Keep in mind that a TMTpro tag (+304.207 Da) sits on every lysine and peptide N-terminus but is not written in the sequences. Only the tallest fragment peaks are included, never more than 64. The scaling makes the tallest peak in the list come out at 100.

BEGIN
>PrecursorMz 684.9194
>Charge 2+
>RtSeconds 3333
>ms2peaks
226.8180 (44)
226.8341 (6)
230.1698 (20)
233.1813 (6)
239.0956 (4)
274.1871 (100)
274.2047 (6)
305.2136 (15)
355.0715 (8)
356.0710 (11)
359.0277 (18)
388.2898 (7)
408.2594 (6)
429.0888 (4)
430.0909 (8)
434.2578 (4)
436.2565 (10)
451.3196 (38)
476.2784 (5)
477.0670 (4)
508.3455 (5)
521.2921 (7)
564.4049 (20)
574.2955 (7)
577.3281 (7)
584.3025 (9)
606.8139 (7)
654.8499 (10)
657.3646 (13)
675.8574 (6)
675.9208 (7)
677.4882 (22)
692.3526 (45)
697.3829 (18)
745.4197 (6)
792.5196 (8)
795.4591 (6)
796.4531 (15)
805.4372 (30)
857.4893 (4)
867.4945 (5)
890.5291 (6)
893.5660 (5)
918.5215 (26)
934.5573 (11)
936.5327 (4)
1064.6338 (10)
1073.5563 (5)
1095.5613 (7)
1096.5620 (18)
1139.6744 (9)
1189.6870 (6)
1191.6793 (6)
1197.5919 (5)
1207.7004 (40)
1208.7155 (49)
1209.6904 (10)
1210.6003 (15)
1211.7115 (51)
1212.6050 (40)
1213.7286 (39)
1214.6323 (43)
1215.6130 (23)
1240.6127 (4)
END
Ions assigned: 692.3526 -> b4; 451.3196 -> y1; 805.4372 -> b5; 918.5215 -> b6; 677.4882 -> y3; 564.4049 -> y2; 305.2136 -> whole tag; 792.5196 -> y4; 675.9208 -> precursor-18^2; 577.3281 -> b3; 890.5291 -> a6; 893.5660 -> y5; 476.2784 -> b2
Putative peptide: GNTDLLK (confidence 98%)
Modified residues: only the fixed ones; Formula: C48[13C]14H107N11[15N]4O18; Mass error: -2.0 ppm; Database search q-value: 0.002; Source protein: Glutamine transport system substrate-binding protein (glnH, Q6MPM3); Residues: 228-234; Protein's organism: Bdellovibrio bacteriovorus; Residues whose order the peaks leave open: G1-N2

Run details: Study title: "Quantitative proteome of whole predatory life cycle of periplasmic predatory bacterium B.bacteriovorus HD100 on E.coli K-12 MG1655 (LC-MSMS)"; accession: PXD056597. The sample comes from Bdellovibrio bacteriovorus HD100. Recorded for this sample: strain: HD100 and K-12 MG1655; material: cell pellet; genotype: wild type; medium: Ca/HEPES buffer. The proteins had been digested by trypsin. Spectra from Orbitrap Fusion Lumos.